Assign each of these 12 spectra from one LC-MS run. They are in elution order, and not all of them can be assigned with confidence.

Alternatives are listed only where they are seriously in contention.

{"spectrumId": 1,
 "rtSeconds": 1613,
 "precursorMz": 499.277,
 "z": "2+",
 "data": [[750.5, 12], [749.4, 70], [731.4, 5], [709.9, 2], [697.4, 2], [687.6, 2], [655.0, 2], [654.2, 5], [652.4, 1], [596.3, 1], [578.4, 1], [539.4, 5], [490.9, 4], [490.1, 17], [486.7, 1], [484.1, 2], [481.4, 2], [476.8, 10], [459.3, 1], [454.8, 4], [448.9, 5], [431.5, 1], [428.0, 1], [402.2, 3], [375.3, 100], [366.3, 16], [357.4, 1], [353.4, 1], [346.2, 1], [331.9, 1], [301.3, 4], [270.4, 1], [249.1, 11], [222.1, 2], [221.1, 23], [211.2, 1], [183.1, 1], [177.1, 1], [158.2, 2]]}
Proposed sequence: no confident match

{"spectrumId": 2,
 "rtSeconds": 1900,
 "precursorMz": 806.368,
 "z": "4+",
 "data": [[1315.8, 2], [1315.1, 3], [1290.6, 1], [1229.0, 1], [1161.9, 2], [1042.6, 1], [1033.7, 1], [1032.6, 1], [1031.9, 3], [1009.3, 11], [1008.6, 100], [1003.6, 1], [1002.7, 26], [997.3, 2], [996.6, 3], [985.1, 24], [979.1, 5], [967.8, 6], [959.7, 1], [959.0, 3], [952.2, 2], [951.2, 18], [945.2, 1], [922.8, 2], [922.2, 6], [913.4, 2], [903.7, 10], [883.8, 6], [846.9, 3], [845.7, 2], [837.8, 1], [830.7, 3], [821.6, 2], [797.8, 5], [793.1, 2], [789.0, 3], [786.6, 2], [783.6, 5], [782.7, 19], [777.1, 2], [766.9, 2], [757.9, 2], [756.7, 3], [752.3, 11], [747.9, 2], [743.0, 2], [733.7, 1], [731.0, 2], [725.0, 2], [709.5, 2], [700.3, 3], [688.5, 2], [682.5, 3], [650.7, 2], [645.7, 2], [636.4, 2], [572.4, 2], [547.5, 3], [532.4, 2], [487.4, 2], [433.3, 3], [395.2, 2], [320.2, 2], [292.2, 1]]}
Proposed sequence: TVATSDNKDTQQQNQPEEDERQGLN[Deamidated]GYR
Posterior probability: 0.65
Alternatives: TVATSDNKDTQQQN[Deamidated]QPEEDERQGLNGYR (prob. 0.05); TVATSDNKDTQQQNQPEEDERQ[Deamidated]GLNGYR (prob. 0.05)
Ions assigned for the first candidate: 782.7 = y13++, 903.7 = y15++, 951.2 = y24+++, 709.5 = b13++

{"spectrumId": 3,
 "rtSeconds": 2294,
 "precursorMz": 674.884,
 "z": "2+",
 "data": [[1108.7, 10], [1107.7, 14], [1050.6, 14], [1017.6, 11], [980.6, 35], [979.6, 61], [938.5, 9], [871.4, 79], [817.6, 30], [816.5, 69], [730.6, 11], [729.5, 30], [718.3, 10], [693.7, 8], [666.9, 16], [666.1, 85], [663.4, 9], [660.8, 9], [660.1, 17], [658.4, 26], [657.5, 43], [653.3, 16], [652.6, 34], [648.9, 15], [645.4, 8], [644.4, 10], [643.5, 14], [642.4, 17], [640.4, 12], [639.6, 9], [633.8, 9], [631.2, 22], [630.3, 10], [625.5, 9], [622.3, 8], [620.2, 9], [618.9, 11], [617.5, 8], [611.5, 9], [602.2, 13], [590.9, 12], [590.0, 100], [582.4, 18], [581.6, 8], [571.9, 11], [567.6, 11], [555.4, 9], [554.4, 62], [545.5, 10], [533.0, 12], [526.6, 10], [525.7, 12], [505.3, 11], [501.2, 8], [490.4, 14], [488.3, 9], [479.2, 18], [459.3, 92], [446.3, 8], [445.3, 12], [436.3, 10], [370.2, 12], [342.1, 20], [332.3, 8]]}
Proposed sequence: GLAGAYSANVLK[Carbamidomethyl]K
Posterior probability: 0.60
Alternatives: GLAGAYSANVLKK[Carbamidomethyl] (prob. 0.15)
Ions assigned for the first candidate: 332.3 = y2, 445.3 = y3, 658.4 = y5, 729.5 = y6, 816.5 = y7, 979.6 = y8, 490.4 = y8++, 1050.6 = y9, 1107.7 = y10, 554.4 = y10++, 590.0 = y11++, 370.2 = b5, 1017.6 = b11, 640.4 = y5-H2O, 663.4 = a8, 666.1 = precursor-H2O++, 730.6 = y6 isotope, 817.6 = y7 isotope, 980.6 = y8 isotope, 1108.7 = y10 isotope

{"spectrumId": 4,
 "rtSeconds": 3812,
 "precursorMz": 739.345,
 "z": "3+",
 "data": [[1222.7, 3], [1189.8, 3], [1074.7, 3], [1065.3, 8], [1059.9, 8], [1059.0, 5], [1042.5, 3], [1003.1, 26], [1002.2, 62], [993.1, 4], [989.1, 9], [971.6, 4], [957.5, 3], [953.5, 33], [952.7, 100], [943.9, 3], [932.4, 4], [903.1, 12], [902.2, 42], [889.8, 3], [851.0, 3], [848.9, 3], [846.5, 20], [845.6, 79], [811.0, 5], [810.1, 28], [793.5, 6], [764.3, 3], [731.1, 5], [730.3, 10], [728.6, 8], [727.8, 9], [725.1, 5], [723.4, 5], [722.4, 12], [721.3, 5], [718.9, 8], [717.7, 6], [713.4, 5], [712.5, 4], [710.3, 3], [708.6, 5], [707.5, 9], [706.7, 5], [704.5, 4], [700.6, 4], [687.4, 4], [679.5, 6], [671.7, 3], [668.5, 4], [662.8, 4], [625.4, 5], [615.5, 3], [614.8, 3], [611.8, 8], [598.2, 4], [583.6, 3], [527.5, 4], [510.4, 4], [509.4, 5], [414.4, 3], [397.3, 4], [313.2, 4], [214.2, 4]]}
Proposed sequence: VNVTLAC[Carbamidomethyl]TEC[Carbamidomethyl]GDRN[Deamidated]YITTK
Posterior probability: 0.85
Ions assigned: 625.4 = y5, 614.8 = y10++, 679.5 = y11++, 810.1 = y13++, 845.6 = y14++, 902.2 = y15++, 952.7 = y16++, 1002.2 = y17++, 1059.0 = y18++, 214.2 = b2, 313.2 = b3, 414.4 = b4, 527.5 = b5, 598.2 = b6, 722.4 = y6-H2O, 397.3 = b4-NH3, 509.4 = b5-H2O

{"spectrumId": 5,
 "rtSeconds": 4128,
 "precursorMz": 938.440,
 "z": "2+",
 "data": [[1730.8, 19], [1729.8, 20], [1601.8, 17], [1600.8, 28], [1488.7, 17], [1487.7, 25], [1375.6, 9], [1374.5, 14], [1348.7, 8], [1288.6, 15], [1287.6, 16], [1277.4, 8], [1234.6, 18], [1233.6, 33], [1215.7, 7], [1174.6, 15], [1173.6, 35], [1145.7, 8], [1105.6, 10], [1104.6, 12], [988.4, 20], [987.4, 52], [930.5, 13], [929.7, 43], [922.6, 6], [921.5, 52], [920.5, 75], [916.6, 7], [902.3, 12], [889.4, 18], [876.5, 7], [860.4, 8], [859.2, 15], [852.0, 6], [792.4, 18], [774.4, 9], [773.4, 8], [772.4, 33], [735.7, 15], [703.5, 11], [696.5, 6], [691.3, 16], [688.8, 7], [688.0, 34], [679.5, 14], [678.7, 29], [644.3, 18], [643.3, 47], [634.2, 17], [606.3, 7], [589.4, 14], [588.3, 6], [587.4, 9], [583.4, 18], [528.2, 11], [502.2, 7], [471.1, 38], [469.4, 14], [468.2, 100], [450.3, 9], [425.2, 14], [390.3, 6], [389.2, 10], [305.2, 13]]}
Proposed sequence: [Carbamidomethyl]-RANEDESQWNSLLEK
Posterior probability: 0.20
Alternatives: RANE[Carbamidomethyl]DESQWNSLLEK (prob. 0.10)
Ions assigned for the first candidate: 389.2 = y3, 502.2 = y4, 589.4 = y5, 703.5 = y6, 889.4 = y7, 1104.6 = y9, 1233.6 = y10, 1348.7 = y11, 528.2 = b4, 643.3 = b5, 772.4 = b6, 859.2 = b7, 987.4 = b8, 1173.6 = b9, 587.4 = b9++, 1287.6 = b10, 1374.5 = b11, 688.0 = b11++, 1487.7 = b12, 1600.8 = b13, 1729.8 = b14, 1215.7 = y10-H2O, 929.7 = precursor-H2O++, 644.3 = b5 isotope, 773.4 = b6 isotope, 860.4 = b7 isotope, 988.4 = b8 isotope, 1174.6 = b9 isotope, 1234.6 = y10 isotope, 1288.6 = b10 isotope, 1375.6 = b11 isotope, 1488.7 = b12 isotope, 1601.8 = b13 isotope, 1730.8 = b14 isotope

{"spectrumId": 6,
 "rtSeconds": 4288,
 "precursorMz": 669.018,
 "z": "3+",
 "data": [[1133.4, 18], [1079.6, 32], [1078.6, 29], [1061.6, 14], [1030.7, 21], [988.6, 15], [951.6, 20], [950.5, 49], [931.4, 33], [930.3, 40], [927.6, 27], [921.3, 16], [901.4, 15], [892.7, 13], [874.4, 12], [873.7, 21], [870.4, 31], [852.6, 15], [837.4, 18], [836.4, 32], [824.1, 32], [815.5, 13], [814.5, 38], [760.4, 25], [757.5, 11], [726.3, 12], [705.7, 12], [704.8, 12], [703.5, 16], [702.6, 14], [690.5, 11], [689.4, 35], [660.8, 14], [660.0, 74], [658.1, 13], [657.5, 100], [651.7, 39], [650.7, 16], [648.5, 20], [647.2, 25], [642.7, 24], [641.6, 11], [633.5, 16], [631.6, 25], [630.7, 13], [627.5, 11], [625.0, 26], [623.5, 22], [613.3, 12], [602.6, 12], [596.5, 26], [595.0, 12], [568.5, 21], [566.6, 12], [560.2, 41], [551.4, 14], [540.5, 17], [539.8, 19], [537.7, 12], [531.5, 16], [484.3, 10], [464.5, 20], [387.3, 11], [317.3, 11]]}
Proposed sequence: [Carbamidomethyl]-KDAVNTGAIFNNTNEVLK
Posterior probability: 0.30
Alternatives: K[Carbamidomethyl]DAVNTGAIFNNTNEVLK (prob. 0.25); KD[Carbamidomethyl]AVNTGAIFNNTNEVLK (prob. 0.10)
Ions assigned for the first candidate: 602.6 = y5, 703.5 = y6, 1078.6 = y9, 539.8 = y9++, 596.5 = y10++, 814.5 = b8, 927.6 = b9, 464.5 = b9++, 595.0 = b11++, 824.1 = b15++, 873.7 = b16++, 930.3 = b17++, 651.7 = b12++ or y12-H2O++, 815.5 = b8 isotope

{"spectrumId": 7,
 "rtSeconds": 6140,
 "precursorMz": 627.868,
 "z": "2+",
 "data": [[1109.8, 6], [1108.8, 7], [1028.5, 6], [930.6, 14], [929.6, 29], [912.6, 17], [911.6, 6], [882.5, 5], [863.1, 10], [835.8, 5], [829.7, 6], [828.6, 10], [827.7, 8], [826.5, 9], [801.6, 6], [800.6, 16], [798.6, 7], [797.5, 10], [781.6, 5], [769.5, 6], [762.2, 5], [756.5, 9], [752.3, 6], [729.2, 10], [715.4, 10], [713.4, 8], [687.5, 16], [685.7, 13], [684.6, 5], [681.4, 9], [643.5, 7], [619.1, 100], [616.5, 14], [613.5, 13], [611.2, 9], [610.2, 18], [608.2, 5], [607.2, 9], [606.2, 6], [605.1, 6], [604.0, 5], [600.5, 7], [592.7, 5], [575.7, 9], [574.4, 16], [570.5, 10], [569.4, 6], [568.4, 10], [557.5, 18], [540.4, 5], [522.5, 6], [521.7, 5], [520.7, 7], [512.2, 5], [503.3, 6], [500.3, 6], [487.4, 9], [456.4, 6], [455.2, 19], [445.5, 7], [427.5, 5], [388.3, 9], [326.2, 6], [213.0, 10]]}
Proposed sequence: [Delta:H(2)C(2)]-DAIELIADKIK
Posterior probability: 0.85
Ions assigned: 388.3 = y3, 503.3 = y4, 574.4 = y5, 687.5 = y6, 800.6 = y7, 929.6 = y8, 557.5 = y10++, 213.0 = b2, 326.2 = b3, 455.2 = b4, 568.4 = b5, 681.4 = b6, 752.3 = b7, 1108.8 = b10, 911.6 = y8-H2O, 912.6 = y8-NH3, 540.4 = a5, 619.1 = precursor-H2O++, 456.4 = b4 isotope, 801.6 = y7 isotope, 930.6 = y8 isotope, 1109.8 = b10 isotope

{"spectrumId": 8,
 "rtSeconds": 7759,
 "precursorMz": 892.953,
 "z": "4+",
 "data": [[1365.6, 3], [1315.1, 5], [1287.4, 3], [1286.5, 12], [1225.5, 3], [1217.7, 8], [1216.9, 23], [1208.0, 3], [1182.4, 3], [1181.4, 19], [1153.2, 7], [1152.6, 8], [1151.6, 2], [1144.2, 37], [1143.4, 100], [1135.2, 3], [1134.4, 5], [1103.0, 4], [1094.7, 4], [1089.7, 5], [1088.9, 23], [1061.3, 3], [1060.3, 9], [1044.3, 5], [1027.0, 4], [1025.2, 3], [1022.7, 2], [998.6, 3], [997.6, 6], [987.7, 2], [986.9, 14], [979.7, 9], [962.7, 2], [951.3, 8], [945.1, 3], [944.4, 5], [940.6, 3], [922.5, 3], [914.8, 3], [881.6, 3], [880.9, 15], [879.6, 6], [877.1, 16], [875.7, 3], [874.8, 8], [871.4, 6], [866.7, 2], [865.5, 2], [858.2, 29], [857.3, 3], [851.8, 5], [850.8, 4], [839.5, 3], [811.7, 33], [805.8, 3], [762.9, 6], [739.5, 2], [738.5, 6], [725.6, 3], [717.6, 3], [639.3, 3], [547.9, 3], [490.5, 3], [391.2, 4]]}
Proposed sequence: HTDGVEVTTGPLGQGFAMSVGLALAEDHLAGKFNK as its M+1 isotope
Posterior probability: 0.50
Alternatives: HTDGVEVTTGPLGQGFAMSVGLALAEDHLAGKFN[Deamidated]K (prob. 0.20); HTDGVEVTTGPLGQ[Deamidated]GFAMSVGLALAEDHLAGKFNK (prob. 0.10)
Ions assigned for the first candidate: 986.9 = y19++, 1060.3 = y20++, 1088.9 = y21++, 1152.6 = y22++, 1181.4 = y23++, 1286.5 = y25++, 858.2 = y25+++, 639.3 = b6, 738.5 = b7, 839.5 = b8, 940.6 = b9, 997.6 = b10, 391.2 = y3-NH3, 922.5 = b9-H2O, 877.1 = y26+++ or y17-NH3++, 739.5 = b7 isotope, 998.6 = b10 isotope

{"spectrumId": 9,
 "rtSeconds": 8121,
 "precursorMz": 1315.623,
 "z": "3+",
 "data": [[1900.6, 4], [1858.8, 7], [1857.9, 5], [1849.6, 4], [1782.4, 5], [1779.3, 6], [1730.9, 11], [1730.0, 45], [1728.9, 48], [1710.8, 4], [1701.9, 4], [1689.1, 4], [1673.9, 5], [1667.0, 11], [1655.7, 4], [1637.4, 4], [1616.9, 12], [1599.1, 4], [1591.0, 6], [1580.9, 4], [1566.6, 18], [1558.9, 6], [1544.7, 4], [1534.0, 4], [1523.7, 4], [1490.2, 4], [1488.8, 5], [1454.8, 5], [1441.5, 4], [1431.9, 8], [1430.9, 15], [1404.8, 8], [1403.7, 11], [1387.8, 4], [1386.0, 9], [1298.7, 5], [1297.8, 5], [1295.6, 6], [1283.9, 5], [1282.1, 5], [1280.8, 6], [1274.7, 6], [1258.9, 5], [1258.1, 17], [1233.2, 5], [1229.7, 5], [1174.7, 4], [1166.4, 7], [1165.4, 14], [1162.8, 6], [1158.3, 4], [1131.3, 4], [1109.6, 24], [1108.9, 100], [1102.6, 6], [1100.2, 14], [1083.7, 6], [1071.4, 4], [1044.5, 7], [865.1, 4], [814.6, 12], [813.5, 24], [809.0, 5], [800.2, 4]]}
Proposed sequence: KASQTNNPLESLFGGAIPNFGQN[Deamidated]NEDEEEPPTEEIK
Posterior probability: 0.50
Alternatives: KASQTNNPLESLFGGAIPNFGQNN[Deamidated]EDEEEPPTEEIK (prob. 0.15); KASQTNNPLESLFGGAIPN[Deamidated]FGQNNEDEEEPPTEEIK (prob. 0.15); KASQTNNPLESLFGGAIPNFGQ[Deamidated]NNEDEEEPPTEEIK (prob. 0.05)
Ions assigned for the first candidate: 813.5 = y7, 1071.4 = y9, 1673.9 = y14, 1858.8 = y16, 1108.9 = y19++, 1165.4 = y20++, 1229.7 = y22++, 1258.1 = y23++, 1083.7 = b10, 1283.9 = b12, 1430.9 = b13, 1544.7 = b15, 1728.9 = b17, 865.1 = b17++, 1566.6 = b29++, 1655.7 = y14-H2O, 1100.2 = y19-H2O++, 1710.8 = b17-H2O, 814.6 = y7 isotope, 1730.0 = b17 isotope

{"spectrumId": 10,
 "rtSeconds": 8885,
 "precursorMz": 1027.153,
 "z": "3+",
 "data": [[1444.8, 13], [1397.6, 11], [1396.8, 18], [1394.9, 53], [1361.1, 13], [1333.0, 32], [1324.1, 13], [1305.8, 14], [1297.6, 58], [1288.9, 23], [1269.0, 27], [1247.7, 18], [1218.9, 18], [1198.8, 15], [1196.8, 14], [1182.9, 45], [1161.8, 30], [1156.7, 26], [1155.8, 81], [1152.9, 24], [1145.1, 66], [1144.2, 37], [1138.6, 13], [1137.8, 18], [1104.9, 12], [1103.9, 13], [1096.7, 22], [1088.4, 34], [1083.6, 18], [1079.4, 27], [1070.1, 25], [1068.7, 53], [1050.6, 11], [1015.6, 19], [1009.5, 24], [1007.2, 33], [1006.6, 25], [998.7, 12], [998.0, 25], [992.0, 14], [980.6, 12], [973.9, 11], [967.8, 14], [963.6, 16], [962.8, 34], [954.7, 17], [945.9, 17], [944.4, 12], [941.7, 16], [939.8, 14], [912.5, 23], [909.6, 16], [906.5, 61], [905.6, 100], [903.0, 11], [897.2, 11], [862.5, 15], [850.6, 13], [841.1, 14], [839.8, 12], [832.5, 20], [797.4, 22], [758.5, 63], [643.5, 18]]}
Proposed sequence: SAHASENADEALNALDAMISYFN[Deamidated]GVAQLR
Posterior probability: 0.90
Ions assigned: 643.5 = y6, 758.5 = y7, 905.6 = y8, 1068.7 = y9, 1155.8 = y10, 1083.6 = b11, 962.8 = b19++, 1006.6 = b20++, 1088.4 = b21++, 1161.8 = b22++, 1247.7 = b24++, 1333.0 = b26++, 1396.8 = b27++, 1050.6 = y9-H2O, 841.1 = b17++ or y15-H2O++

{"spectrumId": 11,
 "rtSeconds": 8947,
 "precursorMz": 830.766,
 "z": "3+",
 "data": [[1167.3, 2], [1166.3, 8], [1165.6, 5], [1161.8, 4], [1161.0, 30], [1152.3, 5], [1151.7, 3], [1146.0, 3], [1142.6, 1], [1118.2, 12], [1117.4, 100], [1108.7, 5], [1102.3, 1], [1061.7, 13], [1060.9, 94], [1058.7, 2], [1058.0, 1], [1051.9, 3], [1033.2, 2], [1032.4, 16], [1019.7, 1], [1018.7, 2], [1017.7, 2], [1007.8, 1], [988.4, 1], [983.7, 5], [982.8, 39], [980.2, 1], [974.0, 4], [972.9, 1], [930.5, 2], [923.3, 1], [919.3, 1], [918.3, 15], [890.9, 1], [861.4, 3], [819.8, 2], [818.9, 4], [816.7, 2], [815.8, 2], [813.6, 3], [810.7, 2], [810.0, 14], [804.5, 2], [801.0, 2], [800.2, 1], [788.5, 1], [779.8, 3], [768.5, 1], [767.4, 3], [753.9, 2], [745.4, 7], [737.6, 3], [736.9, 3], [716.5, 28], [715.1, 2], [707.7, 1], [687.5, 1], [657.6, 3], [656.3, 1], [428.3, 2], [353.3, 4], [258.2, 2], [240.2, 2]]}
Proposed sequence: [Carbamidomethyl]-LSLGVENYEDIERDIIQALDK
Posterior probability: 0.65
Ions assigned: 657.6 = y11++, 715.1 = y12++, 918.3 = y15++, 982.8 = y16++, 1032.4 = y17++, 1060.9 = y18++, 1117.4 = y19++, 1161.0 = y20++, 1151.7 = y20-H2O++, 353.3 = b3-H2O

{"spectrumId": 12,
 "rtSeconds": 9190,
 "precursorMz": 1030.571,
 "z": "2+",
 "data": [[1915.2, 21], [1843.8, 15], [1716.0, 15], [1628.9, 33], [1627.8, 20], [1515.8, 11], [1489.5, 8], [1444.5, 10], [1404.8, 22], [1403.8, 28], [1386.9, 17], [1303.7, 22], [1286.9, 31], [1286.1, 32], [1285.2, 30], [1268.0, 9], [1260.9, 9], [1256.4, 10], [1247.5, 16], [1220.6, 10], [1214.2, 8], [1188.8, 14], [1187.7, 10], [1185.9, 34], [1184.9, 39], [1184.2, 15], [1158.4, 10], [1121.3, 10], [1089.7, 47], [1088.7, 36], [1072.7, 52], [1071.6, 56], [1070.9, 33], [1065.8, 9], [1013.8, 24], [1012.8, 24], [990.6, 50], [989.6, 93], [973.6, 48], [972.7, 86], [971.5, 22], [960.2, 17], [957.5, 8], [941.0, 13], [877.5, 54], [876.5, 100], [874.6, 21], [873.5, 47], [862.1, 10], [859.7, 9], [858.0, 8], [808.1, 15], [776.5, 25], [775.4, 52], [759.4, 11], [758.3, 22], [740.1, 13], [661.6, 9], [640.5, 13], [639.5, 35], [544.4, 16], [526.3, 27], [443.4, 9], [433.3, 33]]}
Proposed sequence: [Delta:H(2)C(2)]-VGFITITDVVLTNDLSQAK
Posterior probability: 0.90
Ions assigned: 433.3 = y4, 661.6 = y6, 775.4 = y7, 876.5 = y8, 989.6 = y9, 1088.7 = y10, 1187.7 = y11, 1403.8 = y13, 443.4 = b4, 544.4 = b5, 873.5 = b8, 972.7 = b9, 1071.6 = b10, 1184.9 = b11, 1627.8 = b15, 971.5 = y9-H2O, 526.3 = b5-H2O, 639.5 = b6-H2O, 758.3 = b7 or y7-NH3, 640.5 = b6-H2O isotope, 776.5 = y7 isotope, 874.6 = b8 isotope, 877.5 = y8 isotope, 973.6 = b9 isotope, 990.6 = y9 isotope, 1185.9 = b11 isotope, 1404.8 = y13 isotope

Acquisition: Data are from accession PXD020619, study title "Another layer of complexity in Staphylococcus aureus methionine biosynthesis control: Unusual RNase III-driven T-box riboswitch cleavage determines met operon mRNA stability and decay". The sample material stems from Staphylococcus aureus subsp. aureus str. Newman. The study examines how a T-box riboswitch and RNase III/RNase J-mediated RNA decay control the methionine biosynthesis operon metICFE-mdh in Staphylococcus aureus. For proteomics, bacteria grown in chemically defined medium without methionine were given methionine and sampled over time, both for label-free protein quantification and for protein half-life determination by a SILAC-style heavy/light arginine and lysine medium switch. Recorded for this sample: strain: Newman; material: cells; medium: chemically defined medium without methionine; treatment: methionine addition after methionine deprivation; dose: 10 mM methionine; time: 240 min after methionine addition; method: Orbitrap Elite, label-free. The peptides result from digestion with trypsin. Method used for fragmentation: CID. Expect fragment mass errors of up to 0.5 m/z.